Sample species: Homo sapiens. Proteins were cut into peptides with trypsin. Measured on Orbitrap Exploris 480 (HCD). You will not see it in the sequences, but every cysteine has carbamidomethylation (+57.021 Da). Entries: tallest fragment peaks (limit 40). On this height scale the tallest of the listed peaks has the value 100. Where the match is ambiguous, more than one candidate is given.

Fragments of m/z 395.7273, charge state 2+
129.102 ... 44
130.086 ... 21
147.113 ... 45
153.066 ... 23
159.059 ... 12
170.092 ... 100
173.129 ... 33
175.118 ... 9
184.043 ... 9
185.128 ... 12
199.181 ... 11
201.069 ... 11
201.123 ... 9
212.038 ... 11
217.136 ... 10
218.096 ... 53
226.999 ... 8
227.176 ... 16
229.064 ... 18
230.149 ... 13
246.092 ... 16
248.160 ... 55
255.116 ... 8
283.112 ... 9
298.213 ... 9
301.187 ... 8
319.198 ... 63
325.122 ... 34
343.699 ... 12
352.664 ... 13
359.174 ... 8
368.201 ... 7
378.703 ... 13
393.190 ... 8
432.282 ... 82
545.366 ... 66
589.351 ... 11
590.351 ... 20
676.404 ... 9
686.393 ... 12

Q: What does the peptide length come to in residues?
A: It has 7 residues.

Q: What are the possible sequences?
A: NMLLATK [0.99]

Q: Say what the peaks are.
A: 147.113 -> y1; 248.160 -> y2; 319.198 -> y3; 432.282 -> y4; 545.366 -> y5; 676.404 -> y6; 246.092 -> b2; 359.174 -> b3; 129.102 -> y1-H2O; 130.086 -> y1-NH3; 230.149 -> y2-H2O; 301.187 -> y3-H2O; 229.064 -> b2-NH3; 218.096 -> a2; 185.128 -> int(LA); 199.181 -> int(LL-CO); 227.176 -> int(LL); 298.213 -> int(LLA)

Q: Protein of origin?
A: Transcription factor AP-2-alpha (TFAP2A, P05549), residues 336 to 342; number of other genes with the same peptide: 1.

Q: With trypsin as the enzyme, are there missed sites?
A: None were missed.